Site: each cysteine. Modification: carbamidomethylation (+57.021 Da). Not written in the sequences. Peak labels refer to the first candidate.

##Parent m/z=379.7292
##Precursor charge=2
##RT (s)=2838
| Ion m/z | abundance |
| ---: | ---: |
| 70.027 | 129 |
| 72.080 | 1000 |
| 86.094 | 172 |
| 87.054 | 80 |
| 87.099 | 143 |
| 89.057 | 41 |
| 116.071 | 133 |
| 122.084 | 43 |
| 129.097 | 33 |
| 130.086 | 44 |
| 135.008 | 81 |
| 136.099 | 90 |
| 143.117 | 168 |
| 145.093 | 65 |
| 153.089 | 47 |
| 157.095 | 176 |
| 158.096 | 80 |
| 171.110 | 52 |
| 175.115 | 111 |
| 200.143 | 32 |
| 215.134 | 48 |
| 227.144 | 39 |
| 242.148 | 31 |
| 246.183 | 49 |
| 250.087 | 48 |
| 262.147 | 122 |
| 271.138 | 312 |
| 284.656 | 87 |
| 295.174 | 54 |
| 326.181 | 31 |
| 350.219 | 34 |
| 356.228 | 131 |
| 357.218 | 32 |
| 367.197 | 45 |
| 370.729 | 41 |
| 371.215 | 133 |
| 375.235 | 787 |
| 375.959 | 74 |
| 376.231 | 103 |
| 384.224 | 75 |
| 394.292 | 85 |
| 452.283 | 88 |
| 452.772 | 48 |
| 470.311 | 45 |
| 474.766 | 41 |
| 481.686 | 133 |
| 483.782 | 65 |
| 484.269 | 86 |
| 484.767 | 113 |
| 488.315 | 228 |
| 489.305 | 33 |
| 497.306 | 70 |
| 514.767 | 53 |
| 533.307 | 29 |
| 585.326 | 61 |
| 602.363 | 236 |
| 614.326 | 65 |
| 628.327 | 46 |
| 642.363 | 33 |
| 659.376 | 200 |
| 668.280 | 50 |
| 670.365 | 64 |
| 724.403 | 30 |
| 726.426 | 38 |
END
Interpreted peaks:
175.115  y1
262.147  y2
375.235  y3
488.315  y4
602.363  y5
659.376  y6
157.095  b2
271.138  b3
384.224  b4
497.306  b5
357.218  y3-H2O
470.311  y4-H2O
585.326  y5-NH3
642.363  y6-NH3
367.197  b4-NH3
356.228  a4
370.729  parent-H2O^2
371.215  parent-NH3^2
72.080  imm V
86.094  imm L/I
87.054  imm N
What it could be:
1) VGNIISR | 0.95
Molecular formula: C32H59N11O10; Calculated monoisotopic mass: 757.4446 Da; Precursor mass error: -1.0 ppm; Bond coverage: 6 of 6; Specificity: one end was not made by the enzyme

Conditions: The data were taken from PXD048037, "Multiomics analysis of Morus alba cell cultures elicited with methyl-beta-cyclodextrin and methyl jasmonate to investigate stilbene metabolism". The sample derives from Morus alba. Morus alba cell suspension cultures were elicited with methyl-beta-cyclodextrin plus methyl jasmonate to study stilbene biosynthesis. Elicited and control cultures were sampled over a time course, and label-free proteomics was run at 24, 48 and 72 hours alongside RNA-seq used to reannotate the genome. The sample: material: suspension culture cells; extract: total protein, phenol extraction, tryptic digest. Proteolysis: trypsin. Recorded with CID fragmentation (instrument: 6550 iFunnel Q-TOF LC/MS).